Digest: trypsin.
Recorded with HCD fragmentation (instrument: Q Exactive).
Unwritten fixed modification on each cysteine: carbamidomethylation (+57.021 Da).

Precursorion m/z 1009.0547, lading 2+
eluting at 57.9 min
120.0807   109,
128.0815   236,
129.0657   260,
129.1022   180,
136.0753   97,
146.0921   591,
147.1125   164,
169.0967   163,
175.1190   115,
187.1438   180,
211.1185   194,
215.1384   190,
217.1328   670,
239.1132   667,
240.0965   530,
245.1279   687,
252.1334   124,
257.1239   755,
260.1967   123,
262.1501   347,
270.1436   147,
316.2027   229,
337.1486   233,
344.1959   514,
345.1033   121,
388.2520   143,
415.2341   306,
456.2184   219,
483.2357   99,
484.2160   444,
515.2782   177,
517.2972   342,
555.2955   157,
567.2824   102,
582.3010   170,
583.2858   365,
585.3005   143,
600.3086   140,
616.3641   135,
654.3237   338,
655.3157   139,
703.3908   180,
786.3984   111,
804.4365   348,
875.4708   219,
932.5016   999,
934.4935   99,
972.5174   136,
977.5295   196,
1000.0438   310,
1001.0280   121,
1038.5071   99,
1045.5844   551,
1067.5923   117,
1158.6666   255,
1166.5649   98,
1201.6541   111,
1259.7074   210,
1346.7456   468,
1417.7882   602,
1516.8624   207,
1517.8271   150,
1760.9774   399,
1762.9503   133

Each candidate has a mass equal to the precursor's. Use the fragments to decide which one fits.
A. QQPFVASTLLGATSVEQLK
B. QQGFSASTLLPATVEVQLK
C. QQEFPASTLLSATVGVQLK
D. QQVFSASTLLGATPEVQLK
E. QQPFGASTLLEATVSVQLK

A.

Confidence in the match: very strong, 99%
Annotation: 932.5016 (y9), 257.1239 (b2), 245.1279 (internal PF), 217.1328 (internal PF-CO), 239.1132 (b2-H2O), 1417.7882 (y14), 1045.5844 (y10), 240.0965 (b2-NH3), 344.1959 (internal PFV), 1346.7456 (y13), 484.2160 (b4-NH3), 1760.9774 (y17), 583.2858 (b5-NH3), 804.4365 (y7), 517.2972 (y4), 654.3237 (b6-NH3), 1000.0438 (parent-H2O++), 415.2341 (internal PFVA), 129.0657 (internal GA), 1158.6666 (y11), 337.1486 (b3-NH3), 875.4708 (y8), 1259.7074 (y12), 1516.8624 (y15), 215.1384 (internal TL), 703.3908 (y6), 187.1438 (internal TL-CO), 129.1022 (y1-H2O), 582.3010 (b5-H2O), 147.1125 (y1), 388.2520 (y3), 600.3086 (b5), 972.5174 (b9), 616.3641 (y5), 260.1967 (y2), 1067.5923 (b10-H2O), 120.0807 (Imm-F), 483.2357 (b4-H2O)